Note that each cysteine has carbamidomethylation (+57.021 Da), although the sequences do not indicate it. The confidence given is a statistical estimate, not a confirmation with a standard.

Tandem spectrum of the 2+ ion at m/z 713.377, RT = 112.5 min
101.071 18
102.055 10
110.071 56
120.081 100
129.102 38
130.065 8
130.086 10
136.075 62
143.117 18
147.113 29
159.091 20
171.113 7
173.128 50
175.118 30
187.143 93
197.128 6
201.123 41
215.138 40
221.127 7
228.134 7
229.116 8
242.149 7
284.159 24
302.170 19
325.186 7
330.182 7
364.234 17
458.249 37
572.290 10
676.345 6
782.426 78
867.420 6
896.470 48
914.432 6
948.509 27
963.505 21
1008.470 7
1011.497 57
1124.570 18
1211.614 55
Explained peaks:
- 175.118: y_1
- 458.249: y_3
- 572.290: y_4
- 782.426: y_6
- 896.470: y_7
- 1011.497: y_8
- 1124.570: y_9
- 1211.614: y_10
- 215.138: b_2
- 302.170: b_3
- 197.128: b_2-H2O
- 284.159: b_3-H2O
- 187.143: a_2
- 173.128: internal LS-CO
- 201.123: internal LS
- 228.134: internal LN
- 229.116: internal ID
- 325.186: internal NPL
- 159.091: imm. W
Rank 1: TLSIDNPLNPWR
Confidence: confident, 99%
Modifications: none; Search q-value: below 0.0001; Order not fixed by the main ion series: T1-L2, P7-L8, P10-W11

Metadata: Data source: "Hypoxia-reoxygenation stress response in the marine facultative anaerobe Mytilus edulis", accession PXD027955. The sample derives from Mytilus edulis. Experimental condition: material: digestive gland mitochondria; extract: phosphoprotein enrichment; treatment: normoxic control. Enzyme used for proteolysis: trypsin. Note that the instrument was Q Exactive.